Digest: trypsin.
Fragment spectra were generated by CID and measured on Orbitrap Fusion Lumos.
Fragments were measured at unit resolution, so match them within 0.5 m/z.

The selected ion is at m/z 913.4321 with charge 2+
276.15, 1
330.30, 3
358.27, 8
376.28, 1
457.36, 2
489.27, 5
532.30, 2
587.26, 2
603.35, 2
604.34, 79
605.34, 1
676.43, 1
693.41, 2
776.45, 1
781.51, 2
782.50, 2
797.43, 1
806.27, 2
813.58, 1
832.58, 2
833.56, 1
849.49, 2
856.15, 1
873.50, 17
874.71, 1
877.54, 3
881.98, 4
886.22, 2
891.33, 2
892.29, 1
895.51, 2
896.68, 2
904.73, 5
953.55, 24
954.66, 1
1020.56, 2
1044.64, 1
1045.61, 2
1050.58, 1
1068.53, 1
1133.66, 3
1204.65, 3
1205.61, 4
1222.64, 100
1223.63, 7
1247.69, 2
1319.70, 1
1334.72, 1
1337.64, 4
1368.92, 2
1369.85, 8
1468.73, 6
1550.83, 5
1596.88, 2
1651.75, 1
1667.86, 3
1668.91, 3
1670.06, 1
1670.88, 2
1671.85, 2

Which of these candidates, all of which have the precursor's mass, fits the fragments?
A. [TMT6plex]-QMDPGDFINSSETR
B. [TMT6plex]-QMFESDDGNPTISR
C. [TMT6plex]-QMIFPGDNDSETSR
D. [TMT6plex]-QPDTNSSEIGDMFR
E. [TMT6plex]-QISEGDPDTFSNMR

A, sequence [TMT6plex]-QMDPGDFINSSETR. Matched b and y ions stand at 18 for A, 5 for B, 7 for C, 4 for D and 4 for E.

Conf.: 0.99
Fragment annotation:
a1	330.30
b1	358.27
b2	489.27
b3	604.34
b3 isotope	605.34
y6	693.41
b6	873.50
prec-H2O 2+	904.73
y8	953.55
y8 isotope	954.66
b7	1020.56
b8	1133.66
y11-H2O	1204.65
y11-NH3	1205.61
y11	1222.64
y11 isotope	1223.63
b9	1247.69
b10	1334.72
y12	1337.64
y13	1468.73
b12	1550.83